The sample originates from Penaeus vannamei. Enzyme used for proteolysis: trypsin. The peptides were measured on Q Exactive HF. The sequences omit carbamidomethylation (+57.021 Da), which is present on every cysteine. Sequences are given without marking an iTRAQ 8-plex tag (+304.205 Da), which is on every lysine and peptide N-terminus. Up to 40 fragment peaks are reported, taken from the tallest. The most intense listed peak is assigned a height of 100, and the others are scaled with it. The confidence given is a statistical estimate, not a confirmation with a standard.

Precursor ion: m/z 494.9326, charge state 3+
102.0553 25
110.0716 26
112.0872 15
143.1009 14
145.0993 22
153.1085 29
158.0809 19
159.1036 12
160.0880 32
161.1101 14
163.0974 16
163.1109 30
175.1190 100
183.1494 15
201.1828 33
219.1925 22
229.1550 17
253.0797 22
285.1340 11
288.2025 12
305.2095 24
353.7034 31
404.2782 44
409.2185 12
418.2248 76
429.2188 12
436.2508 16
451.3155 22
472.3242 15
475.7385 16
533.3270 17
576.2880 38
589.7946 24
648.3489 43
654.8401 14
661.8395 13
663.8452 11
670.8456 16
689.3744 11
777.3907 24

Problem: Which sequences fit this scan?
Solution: VEDEIFRDR
Confidence in the match: firm

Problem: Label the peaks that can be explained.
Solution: y1 175.1190; y5++ 353.7034; y6++ 418.2248; y7++ 475.7385; b1 404.2782; b2 533.3270; b3 648.3489; b4 777.3907; b8++ 654.8401; y3-NH3 429.2188; y4-NH3 576.2880; y5-NH3 689.3744; y6-H2O++ 409.2185; imm E 102.0553; imm R-NH3 112.0872

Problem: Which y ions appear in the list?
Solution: y1, y5, y6 and y7.

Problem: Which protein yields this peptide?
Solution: 5'-3' exoribonuclease (C7M84_005614, A0A423THA8), residues 319 to 327.